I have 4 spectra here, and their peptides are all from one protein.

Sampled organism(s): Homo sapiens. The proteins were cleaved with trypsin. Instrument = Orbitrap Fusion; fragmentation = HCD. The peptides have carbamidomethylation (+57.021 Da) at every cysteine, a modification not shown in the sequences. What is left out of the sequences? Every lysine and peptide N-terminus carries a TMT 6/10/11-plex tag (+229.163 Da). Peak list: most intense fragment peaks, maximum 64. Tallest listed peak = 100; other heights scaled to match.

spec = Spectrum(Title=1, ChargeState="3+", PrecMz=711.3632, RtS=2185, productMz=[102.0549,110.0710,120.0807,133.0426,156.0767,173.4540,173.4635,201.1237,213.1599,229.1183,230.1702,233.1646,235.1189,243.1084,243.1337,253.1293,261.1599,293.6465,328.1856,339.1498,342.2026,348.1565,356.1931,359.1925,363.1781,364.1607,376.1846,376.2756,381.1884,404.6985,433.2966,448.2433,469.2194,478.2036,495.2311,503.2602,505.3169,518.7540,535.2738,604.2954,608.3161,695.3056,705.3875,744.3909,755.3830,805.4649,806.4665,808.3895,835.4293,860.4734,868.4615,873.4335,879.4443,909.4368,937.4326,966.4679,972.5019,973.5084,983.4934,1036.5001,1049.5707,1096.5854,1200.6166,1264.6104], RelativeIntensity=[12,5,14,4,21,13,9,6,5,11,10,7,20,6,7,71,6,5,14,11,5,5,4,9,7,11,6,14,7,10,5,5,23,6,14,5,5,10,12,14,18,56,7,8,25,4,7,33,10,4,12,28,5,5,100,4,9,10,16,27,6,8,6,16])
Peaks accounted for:
156.0767	y(1) +H
253.1293	y(2) +P
381.1884	y(3) +Q
495.2311	y(4) +N
608.3161	y(5) +L
755.3830	y(6) +F
868.4615	y(7) +L
983.4934	y(8) +D
1096.5854	y(9) +L
448.2433	b(2) +M(ox)A
535.2738	b(3) +S
695.3056	b(4) +C
808.3895	b(5) +L
937.4326	b(6) +E
1036.5001	b(7) +V
1264.6104	b(9) +LD
235.1189	y(2)-H2O
363.1781	y(3)-H2O
364.1607	y(3)-NH3
478.2036	y(4)-NH3
966.4679	y(8)-NH3
744.3909	b(5)-CH4SO
873.4335	b(6)-CH4SO
972.5019	b(7)-CH4SO
1200.6166	b(9)-CH4SO
909.4368	a(6)
201.1237	internal EV-CO
213.1599	internal VL
229.1183	internal EV
233.1646	internal LF-CO
243.1084	internal NQ
243.1337	internal LE
261.1599	internal LF
328.1856	internal VLD
342.2026	internal LEV
356.1931	internal LNQ
376.1846	internal DLF
503.2602	internal FLNQ
102.0549	Imm-E
110.0710	Imm-H
120.0807	Imm-F
133.0426	Imm-C(cam)
230.1702	whole tag
973.5084	b(7)-CH4SO isotope
First choice: M(ox)ASCLEVLDLFLNQPH
Certainty: confident

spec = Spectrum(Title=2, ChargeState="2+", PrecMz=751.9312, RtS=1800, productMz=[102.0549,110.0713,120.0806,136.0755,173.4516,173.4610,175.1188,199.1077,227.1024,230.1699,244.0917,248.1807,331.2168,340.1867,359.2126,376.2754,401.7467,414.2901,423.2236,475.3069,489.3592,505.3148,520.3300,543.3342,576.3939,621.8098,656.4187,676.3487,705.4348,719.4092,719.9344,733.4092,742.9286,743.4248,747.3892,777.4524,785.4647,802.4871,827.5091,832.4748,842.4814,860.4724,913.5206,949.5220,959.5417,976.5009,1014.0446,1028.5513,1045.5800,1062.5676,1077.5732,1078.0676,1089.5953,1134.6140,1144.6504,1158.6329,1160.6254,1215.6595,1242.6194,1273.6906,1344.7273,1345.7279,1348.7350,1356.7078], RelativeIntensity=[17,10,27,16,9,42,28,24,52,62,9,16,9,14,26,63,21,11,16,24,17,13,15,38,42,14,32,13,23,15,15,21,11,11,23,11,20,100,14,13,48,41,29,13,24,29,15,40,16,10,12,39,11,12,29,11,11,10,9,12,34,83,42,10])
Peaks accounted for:
175.1188	y(1) +R
827.5091	y(8)
1045.5800	y(9) +W(diox)
1144.6504	y(10) +V
359.2126	b(1) +E
676.3487	b(3) +VW(diox)
747.3892	b(4) +A
860.4724	b(5) +L
959.5417	b(6) +V
1158.6329	b(8) +QA
1215.6595	b(9) +G
1028.5513	y(9)-NH3
331.2168	a(1)
832.4748	a(5)
742.9286	prec-H2O++
743.4248	prec-NH3++
102.0549	Imm-E
230.1699	whole tag
First choice: EVW(diox)ALVQAGIR
Certainty: probable

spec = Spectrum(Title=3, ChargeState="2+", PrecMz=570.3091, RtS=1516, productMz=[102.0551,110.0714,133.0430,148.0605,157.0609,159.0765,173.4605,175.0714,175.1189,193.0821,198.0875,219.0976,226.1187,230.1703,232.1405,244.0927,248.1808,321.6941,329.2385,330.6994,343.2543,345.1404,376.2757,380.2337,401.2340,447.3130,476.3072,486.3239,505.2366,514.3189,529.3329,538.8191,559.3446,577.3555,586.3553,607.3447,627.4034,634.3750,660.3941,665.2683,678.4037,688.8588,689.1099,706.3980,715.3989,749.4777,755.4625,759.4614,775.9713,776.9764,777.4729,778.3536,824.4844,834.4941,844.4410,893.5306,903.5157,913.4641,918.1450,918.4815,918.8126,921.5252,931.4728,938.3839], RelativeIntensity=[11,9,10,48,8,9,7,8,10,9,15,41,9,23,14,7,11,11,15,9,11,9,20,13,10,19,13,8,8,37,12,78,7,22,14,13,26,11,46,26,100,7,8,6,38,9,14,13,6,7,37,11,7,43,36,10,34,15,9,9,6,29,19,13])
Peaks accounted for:
148.0605	y(1) +E
219.0976	y(2) +A
329.2385	b(1) +V
476.3072	b(2) +F
577.3555	b(3) +T
678.4037	b(4) +T
777.4729	b(5) +V
834.4941	b(6) +G
921.5252	b(7) +S
345.1404	y(4)-H2O
559.3446	b(3)-H2O
660.3941	b(4)-H2O
759.4614	b(5)-H2O
903.5157	b(7)-H2O
749.4777	a(5)
893.5306	a(7)
102.0551	Imm-E
230.1703	whole tag
First choice: VFTTVGSAE
Certainty: confident

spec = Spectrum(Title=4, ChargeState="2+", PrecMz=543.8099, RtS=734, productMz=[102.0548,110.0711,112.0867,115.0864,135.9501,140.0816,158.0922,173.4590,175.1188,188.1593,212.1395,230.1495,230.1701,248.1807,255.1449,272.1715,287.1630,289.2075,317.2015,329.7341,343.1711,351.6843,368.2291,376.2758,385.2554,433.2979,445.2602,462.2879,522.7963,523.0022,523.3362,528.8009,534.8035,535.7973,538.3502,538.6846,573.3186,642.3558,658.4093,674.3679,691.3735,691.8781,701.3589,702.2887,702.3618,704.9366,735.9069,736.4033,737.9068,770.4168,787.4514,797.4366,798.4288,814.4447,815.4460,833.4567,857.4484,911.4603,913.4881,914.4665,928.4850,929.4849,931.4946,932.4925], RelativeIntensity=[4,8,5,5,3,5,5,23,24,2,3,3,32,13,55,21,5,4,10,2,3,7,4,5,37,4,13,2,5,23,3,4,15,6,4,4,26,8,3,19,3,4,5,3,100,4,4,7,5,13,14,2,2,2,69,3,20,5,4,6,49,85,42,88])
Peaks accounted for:
175.1188	y(1) +R
272.1715	y(2) +P
385.2554	y(3) +L
642.3558	y(5) +QE
770.4168	y(6) +Q
317.2015	b(1) +S
445.2602	b(2) +Q
573.3186	b(3) +Q
702.3618	b(4) +E
815.4460	b(5) +L
158.0922	y(1)-NH3
255.1449	y(2)-NH3
368.2291	y(3)-NH3
797.4366	b(5)-H2O
289.2075	a(1)
674.3679	a(4)
787.4514	a(5)
534.8035	prec-H2O++
102.0548	Imm-E
112.0867	Imm-R-NH3
230.1701	whole tag
First choice: SQQELPR
Certainty: confident

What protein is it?
Fatty acid synthase (FASN, P49327).